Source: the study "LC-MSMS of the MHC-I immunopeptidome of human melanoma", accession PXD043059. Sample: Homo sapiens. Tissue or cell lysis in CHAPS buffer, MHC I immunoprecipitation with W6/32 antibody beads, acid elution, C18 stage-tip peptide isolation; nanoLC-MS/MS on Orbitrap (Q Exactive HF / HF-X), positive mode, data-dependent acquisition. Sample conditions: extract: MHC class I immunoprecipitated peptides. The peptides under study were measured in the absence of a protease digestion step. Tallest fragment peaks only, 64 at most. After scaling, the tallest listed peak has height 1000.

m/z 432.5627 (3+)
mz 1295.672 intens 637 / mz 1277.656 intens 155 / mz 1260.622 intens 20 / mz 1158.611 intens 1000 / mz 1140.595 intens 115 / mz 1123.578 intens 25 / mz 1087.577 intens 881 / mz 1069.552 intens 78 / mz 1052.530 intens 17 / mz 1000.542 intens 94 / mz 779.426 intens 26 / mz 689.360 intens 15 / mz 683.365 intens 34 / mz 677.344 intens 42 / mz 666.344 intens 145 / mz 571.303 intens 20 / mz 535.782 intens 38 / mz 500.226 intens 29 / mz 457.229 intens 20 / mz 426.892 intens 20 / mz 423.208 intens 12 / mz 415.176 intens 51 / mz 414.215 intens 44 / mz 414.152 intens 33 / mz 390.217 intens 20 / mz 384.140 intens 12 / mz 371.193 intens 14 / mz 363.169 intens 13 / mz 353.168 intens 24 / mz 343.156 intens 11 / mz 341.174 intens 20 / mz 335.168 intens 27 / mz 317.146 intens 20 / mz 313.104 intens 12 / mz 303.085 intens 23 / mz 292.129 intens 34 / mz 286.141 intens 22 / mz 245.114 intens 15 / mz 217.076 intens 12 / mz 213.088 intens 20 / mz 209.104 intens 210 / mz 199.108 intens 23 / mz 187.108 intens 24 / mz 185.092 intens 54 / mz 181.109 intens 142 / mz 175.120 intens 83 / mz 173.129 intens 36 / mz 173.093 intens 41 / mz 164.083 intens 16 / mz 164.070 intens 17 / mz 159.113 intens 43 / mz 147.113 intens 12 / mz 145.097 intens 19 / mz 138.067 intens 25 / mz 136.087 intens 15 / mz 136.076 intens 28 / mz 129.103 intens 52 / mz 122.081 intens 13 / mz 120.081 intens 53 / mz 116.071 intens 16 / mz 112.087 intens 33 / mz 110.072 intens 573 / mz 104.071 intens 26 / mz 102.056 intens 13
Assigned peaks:
110.072,H immonium
112.087,R-NH3 immonium
120.081,F immonium
175.120,y1+
181.109,a2+
209.104,b2+
292.129,int. SGF
363.169,int. ASGF
390.217,y7-NH3++
426.892,precursor-NH3+++
500.226,b5+
535.782,y10-NH3++
571.303,y11-NH3++
666.344,y6-NH3+
683.365,y6+
779.426,y7-NH3+
1000.542,y9+
1069.552,y10-H2O+
1087.577,y10+
1140.595,y11-H2O+
1158.611,y11+
1295.672,precursor+
Likeliest peptide: HASGFIGGHRTR
Certainty: 99%
Other possibilities: nothing close
Modified residues: none
Elemental formula: C55H86N22O15
Calculated monoisotopic mass: 1294.6643 Da
Precursor mass error: +1.5 ppm
Cleavages seen: 6 of 11
Order taken from the database: G4-F5, G7-T11